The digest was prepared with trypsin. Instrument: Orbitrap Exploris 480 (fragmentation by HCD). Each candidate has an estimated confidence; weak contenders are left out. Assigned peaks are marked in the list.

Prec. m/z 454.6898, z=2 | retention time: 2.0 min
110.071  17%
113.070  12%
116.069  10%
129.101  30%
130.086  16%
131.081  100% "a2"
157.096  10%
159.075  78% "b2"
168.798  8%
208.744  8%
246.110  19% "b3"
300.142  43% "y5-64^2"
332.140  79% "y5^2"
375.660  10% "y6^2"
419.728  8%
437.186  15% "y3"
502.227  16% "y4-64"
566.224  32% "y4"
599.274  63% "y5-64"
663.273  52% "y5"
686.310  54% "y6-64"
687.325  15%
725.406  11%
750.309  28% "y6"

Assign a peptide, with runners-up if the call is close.
SASPERM[+15.9949]D (confidence 99%)

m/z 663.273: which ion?
m/z 663.273 represents y5, namely the last 5 residues (PERMD), charge 1+.

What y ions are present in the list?
y3, y4, y5 and y6.

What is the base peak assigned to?
The identity of the m/z 131.081 peak is a2: the first 2 residues (SA), charge 1+, minus CO.

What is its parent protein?
Serine/arginine-rich splicing factor 7 (SRSF7, Q16629), residues 231 to 238.